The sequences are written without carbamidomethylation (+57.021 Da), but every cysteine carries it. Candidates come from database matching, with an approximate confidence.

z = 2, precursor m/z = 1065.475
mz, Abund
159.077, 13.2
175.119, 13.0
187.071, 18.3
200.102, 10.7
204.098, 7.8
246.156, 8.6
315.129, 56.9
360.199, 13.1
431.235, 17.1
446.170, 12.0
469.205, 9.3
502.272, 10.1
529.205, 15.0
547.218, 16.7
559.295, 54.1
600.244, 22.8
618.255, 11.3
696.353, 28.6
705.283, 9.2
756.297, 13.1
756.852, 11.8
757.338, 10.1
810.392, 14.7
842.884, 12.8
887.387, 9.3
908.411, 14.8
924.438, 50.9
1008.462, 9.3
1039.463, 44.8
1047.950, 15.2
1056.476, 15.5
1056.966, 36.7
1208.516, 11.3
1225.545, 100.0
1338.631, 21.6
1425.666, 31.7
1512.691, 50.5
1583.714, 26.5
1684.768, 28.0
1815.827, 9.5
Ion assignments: 1225.545 -> y11, 315.129 -> b3, 559.295 -> y6, 924.438 -> y9, 1512.691 -> y14, 1039.463 -> y10, 1056.966 -> prec-17^2+, 1425.666 -> y13, 696.353 -> y7, 1684.768 -> y16, 1583.714 -> y15, 600.244 -> b6-18, 1338.631 -> y12, 187.071 -> b2, 431.235 -> y4, 547.218 -> b5, 1056.476 -> prec-18^2+, 529.205 -> b5-18, 908.411 -> y17^2+, 810.392 -> y8, 159.077 -> a2, 360.199 -> y3, 175.119 -> y1, 842.884 -> y16^2+, 446.170 -> b4, 756.852 -> y14^2+, 618.255 -> b6, 1208.516 -> y11-17, 200.102 -> internal-AQ, 502.272 -> y5, 1815.827 -> y17, 887.387 -> b9-18, 705.283 -> b7, 246.156 -> y2
Sequence: DAQMTASSIWDNNHGAANAR - high, 99%
Chemical formula: C86H132N30O32S
Calculated monoisotopic mass: 2128.9345 Da
Share of listed intensity explained: 93%
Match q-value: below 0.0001
Measured neutral mass: 2128.935 Da
Residues whose order the peaks leave open: D1-A2

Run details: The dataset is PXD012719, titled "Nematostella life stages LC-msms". The sample derives from Nematostella vectensis. Peptides were produced with trypsin as the protease. Mass spectrometer Q Exactive, fragmentation HCD.